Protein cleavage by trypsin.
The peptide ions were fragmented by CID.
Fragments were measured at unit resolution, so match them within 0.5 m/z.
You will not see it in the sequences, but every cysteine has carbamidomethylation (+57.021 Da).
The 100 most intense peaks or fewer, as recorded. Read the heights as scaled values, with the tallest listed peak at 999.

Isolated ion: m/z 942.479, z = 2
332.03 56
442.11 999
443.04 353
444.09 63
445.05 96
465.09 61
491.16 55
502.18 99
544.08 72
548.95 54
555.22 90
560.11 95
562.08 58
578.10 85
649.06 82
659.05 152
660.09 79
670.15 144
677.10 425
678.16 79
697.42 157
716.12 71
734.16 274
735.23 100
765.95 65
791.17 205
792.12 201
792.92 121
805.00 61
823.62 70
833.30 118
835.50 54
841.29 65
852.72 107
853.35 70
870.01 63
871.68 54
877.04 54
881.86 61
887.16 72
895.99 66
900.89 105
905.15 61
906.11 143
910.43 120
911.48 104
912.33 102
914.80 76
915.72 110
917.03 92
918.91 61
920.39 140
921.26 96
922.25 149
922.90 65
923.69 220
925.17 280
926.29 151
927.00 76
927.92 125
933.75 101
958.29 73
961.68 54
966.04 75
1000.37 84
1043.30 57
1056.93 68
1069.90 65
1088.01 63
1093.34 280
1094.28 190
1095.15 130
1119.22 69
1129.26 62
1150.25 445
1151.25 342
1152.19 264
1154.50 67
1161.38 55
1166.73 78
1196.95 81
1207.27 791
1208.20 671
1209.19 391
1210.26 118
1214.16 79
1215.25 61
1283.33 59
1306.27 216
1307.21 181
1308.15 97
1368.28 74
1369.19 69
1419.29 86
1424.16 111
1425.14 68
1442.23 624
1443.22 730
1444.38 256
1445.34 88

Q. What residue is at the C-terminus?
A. Residue: arginine (R).

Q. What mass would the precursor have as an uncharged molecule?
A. Mass (neutral) 1882.943 Da, computed as (m/z − 1.00728) × 2.

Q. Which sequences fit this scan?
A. DSVYLVGGPYYDIPLGR
Probability: 99%

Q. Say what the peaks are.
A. y(4) at 442.11 | y(5) at 555.22 | y(6) at 670.15 | y(7) at 833.30 | y(9) at 1093.34 | y(10) at 1150.25 | y(11) at 1207.27 | y(12) at 1306.27 | y(13) at 1419.29 | y(15)(2+) at 841.29 | b(4) at 465.09 | b(5) at 578.10 | b(6) at 677.10 | b(7) at 734.16 | b(8) at 791.17 | b(11) at 1214.16 | b(13) at 1442.23 | b(5)-18 at 560.11 | b(6)-18 at 659.05 | b(7)-18 at 716.12 | a(6) at 649.06 | y(4) isotope at 443.04 | b(6)-18 isotope at 660.09 | b(6) isotope at 678.16 | b(7) isotope at 735.23 | y(9) isotope at 1094.28 | y(10) isotope at 1151.25 | y(11) isotope at 1208.20 | b(11) isotope at 1215.25 | y(12) isotope at 1307.21